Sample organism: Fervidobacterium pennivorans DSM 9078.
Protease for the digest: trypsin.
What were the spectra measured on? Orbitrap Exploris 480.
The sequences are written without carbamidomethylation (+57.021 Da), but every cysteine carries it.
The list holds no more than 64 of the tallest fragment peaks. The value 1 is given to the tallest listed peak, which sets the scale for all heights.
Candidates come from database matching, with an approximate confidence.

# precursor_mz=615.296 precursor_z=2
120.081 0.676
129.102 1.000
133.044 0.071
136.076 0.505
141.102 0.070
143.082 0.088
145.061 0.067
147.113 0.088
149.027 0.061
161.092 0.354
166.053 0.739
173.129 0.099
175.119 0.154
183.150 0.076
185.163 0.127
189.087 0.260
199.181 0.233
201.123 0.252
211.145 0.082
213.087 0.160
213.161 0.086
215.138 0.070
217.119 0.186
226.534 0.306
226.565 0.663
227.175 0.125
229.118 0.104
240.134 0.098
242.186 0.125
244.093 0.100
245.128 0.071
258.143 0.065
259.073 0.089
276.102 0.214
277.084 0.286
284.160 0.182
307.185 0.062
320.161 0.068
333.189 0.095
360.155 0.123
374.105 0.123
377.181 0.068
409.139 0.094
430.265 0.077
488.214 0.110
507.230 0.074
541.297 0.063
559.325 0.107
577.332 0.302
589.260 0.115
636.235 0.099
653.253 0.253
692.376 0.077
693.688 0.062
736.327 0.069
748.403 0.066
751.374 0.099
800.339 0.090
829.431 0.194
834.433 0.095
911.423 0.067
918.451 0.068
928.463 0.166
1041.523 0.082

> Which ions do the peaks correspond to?
y1 (166.053); y3 (409.139); y5 (653.253); y6 (800.339); y8 (1041.523); b2 (189.087); b4 (430.265); b5 (577.332); y2-H2O (276.102); y2-NH3 (277.084); y5-CH4SO (589.260); y5-NH3 (636.235); y6-CH4SO (736.327); b3-H2O (284.160); b5-H2O (559.325); a2 (161.092); int PFD (360.155); int PFDQ (488.214); imm. F (120.081)

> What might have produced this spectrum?
1) TSIKFPFDQM(+15.99) [99%]